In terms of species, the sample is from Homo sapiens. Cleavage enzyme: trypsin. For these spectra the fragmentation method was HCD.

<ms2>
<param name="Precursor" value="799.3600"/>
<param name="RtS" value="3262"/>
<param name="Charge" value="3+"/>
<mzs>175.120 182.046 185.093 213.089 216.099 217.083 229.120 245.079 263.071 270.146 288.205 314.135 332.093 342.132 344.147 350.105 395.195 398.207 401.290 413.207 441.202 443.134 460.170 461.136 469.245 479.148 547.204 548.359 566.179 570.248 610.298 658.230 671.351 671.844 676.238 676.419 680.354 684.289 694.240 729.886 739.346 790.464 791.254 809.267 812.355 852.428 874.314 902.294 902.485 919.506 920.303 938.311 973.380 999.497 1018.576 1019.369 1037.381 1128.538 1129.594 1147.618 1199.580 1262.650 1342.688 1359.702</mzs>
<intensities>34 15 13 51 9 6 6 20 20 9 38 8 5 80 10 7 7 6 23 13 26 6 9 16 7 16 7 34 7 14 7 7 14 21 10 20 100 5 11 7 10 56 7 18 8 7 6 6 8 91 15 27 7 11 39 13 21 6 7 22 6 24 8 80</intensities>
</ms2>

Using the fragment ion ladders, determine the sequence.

For precursor m/z 799.3600 and charge 3+: neutral mass 2395.058 Da.

y series | from C-terminus | start H2O + H+ (19.018):
y1 175.120: +156.102 = R
y2 288.205: +113.085 = L/I
y3 401.290: +113.085 = L/I
y4 548.359: +147.069 = F
y5 676.419: +128.060 = Q
y6 790.464: +114.045 = N
y7 919.506: +129.042 = E
y8 1018.576: +99.070 = V
y9 1147.618: +129.042 = E
y10 1262.650: +115.032 = D
y11 1359.702: +97.052 = P
Beyond the last y ion, up to the whole peptide (MH+): 1036.36 = an open gap

b ladder, starting at 1.007 for a proton, read from the N-terminus:
b2 263.071: +262.064 = a gap (could be D + M(+15.99), or M + M, in either order)
b3 350.105: +87.034 = S
b4 479.148: +129.043 = E
b5 566.179: +87.031 = S
b6 694.240: +128.061 = Q
b7 809.267: +115.027 = D
b8 938.311: +129.044 = E
b9 1037.381: +99.070 = V

Result: <gap 262.064>SESQDEVPDEVENQFLLR, incomplete where a mass is shown. L is written for L/I.

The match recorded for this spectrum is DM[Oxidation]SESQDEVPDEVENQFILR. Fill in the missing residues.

- DM[Oxidation]: calculated 262.062, observed 262.064
Whole peptide: calculated 2395.049 Da, measured 2395.058.

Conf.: firm
Identified fragments: 175.120 y1; 288.205 y2; 401.290 y3; 548.359 y4; 676.419 y5; 790.464 y6; 919.506 y7; 1018.576 y8; 1147.618 y9; 1262.650 y10; 1359.702 y11; 680.354 y11^2; 729.886 y12^2; 263.071 b2; 350.105 b3; 479.148 b4; 566.179 b5; 694.240 b6; 809.267 b7; 938.311 b8; 1037.381 b9; 902.485 y7-NH3; 671.351 y11-H2O^2; 671.844 y11-NH3^2; 332.093 b3-H2O; 461.136 b4-H2O; 791.254 b7-H2O; 874.314 b8-CH4SO; 920.303 b8-H2O; 973.380 b9-CH4SO; 1019.369 b9-H2O; 185.093 int. PD-CO; 213.089 int. PD; 216.099 int. SQ; 217.083 int. SE; 229.120 int. EV; 245.079 int. DE; 342.132 int. PDE; 344.147 int. DEV; 441.202 int. DEVP; 460.170 int. ESQD; 570.248 int. PDEVE; 684.289 int. PDEVEN